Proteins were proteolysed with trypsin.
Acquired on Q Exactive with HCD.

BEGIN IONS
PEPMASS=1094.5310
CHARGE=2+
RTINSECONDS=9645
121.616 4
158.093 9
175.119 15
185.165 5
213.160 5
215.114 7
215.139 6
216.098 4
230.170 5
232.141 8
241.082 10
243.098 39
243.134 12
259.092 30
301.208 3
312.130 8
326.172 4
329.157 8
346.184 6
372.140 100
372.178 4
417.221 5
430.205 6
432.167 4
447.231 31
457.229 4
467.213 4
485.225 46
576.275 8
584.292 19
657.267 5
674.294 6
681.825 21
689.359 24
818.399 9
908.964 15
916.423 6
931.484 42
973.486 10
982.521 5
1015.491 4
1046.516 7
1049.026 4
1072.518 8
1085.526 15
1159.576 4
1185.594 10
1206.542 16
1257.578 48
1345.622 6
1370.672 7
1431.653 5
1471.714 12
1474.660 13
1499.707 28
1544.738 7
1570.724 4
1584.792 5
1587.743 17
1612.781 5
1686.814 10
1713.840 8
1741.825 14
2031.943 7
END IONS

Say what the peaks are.
- y1-NH3, 158.093
- y1, 175.119
- int LV-CO, 185.165
- int LV, 213.160
- y2-NH3, 215.114
- int EL-CO, 215.139
- int TN, 216.098
- y2, 232.141
- int EE-H2O, 241.082
- b2, 243.098
- int EL, 243.134
- int EE, 259.092
- y3-NH3, 329.157
- y3, 346.184
- b3, 372.140
- int EEL, 372.178
- y4-NH3, 430.205
- int RC(cam)D, 432.167
- y4, 447.231
- a4, 457.229
- b4-H2O, 467.213
- b4, 485.225
- y5, 576.275
- b5, 584.292
- y11^2+, 681.825
- y6, 689.359
- y7, 818.399
- y15^2+, 908.964
- y8, 931.484
- y16^2+, 973.486
- b8, 982.521
- y9, 1046.516
- prec-H2O^2+, 1085.526
- y10, 1206.542
- b10, 1257.578
- y11-NH3, 1345.622
- b11, 1370.672
- a12, 1471.714
- y12-NH3, 1474.660
- b12, 1499.707
- a13, 1584.792
- y13-NH3, 1587.743
- b13, 1612.781
- y14-NH3, 1686.814
- a14, 1713.840
- b14, 1741.825

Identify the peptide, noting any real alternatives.
(ac)-AEELVLERC(cam)DLELETNGR - confident

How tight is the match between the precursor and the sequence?
The theoretical m/z is 1094.5312, which gives an error of -0.1 ppm.